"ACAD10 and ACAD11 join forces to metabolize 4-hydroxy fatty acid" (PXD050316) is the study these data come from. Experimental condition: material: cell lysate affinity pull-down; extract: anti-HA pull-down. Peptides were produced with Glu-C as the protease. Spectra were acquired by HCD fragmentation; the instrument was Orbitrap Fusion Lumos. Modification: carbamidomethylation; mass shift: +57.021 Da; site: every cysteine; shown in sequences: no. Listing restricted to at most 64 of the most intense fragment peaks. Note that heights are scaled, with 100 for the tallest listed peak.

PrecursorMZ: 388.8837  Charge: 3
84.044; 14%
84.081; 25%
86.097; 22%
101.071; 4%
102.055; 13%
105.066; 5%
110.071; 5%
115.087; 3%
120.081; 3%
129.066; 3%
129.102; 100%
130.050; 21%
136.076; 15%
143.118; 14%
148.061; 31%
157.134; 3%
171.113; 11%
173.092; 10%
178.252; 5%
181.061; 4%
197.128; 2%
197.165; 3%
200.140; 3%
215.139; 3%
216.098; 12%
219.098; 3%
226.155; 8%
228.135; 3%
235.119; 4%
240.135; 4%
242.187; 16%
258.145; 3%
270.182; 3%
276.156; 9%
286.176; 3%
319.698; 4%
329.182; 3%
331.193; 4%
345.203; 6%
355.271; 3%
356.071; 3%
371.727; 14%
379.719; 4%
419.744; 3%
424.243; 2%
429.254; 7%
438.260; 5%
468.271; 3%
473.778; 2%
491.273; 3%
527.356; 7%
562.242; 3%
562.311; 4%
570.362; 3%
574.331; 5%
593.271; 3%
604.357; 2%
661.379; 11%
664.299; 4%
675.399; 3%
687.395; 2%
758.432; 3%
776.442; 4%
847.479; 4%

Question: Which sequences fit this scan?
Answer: VAGAKPHITAAE
Assignment confidence: very high

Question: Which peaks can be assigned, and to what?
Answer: 84.044: imm E-H2O, 84.081: imm K-NH3, 86.097: imm L/I, 102.055: imm E, 110.071: imm H, 130.050: y(1)-H2O, 143.118: a(2), 148.061: y(1), 171.113: b(2), 200.140: a(3), 219.098: y(2), 228.135: b(3), 286.176: internal ITA, 331.193: b(7) 2+, 429.254: b(9)-H2O 2+, 438.260: b(9) 2+, 473.778: b(10) 2+, 661.379: b(7)